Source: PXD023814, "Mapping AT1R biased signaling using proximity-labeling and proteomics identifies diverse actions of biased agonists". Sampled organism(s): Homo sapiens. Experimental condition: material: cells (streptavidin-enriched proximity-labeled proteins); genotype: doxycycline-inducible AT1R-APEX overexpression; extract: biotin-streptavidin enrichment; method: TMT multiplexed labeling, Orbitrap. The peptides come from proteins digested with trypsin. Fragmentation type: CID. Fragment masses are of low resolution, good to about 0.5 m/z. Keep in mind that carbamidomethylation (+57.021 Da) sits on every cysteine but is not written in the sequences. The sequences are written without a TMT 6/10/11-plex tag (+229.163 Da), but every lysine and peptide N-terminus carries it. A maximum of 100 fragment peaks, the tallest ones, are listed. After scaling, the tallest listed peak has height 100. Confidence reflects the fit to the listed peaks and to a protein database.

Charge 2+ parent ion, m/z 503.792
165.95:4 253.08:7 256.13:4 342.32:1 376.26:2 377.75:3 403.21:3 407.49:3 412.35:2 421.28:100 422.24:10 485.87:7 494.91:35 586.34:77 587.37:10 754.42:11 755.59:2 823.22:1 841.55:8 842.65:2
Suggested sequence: AVSVPASF (prob. 0.75) or another sequence or form (prob. 0.25)
Peak identities: y1 at 165.95 | y2 at 253.08 | y4 at 421.28 | b4 at 586.34 | b6 at 754.42 | b7 at 841.55 | y4-H2O at 403.21 | precursor-H2O(2+) at 494.91 | y4 13C at 422.24 | b4 13C at 587.37 | b6 13C at 755.59 | b7 13C at 842.65